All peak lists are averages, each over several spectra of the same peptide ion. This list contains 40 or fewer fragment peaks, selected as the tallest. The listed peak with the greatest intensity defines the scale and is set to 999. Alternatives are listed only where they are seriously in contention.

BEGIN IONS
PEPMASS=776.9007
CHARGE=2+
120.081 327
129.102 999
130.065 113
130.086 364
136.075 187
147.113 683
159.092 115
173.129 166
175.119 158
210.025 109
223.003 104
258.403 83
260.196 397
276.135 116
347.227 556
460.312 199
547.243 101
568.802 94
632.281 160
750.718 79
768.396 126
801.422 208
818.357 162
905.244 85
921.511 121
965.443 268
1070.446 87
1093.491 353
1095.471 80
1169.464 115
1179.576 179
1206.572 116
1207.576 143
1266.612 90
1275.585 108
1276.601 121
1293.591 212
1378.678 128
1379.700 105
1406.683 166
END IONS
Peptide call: VTC[+57.0215]RDWFQLSLK
Match probability: 99%
Lower-ranked matches: none found
Explained intensity: 78%; Cleavages seen: 7 of 11; From protein: Aminopeptidase N (pepN, P04825); Taxon: Escherichia coli; Residues the ladder does not order: V1-D5
Fragment assignments: y1 147.113 | y2 260.196 | y3 347.227 | y4 460.312 | y7 921.511 | b5 632.281 | b6 818.357 | b7 965.443 | b8 1093.491 | b8²⁺ 547.243 | b9 1206.572 | b10 1293.591 | b11 1406.683 | y1-H2O 129.102 | y1-NH3 130.086 | b10-H2O 1275.585 | a2 173.129 | a11 1378.678 | prec-NH3²⁺ 768.396 | int FQ 276.135 | F immonium 120.081 | W immonium 159.092 | b9 isotope 1207.576 | b10-H2O isotope 1276.601 | a11 isotope 1379.700

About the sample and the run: Species sampled: Escherichia coli. Precursor fragmentation: HCD.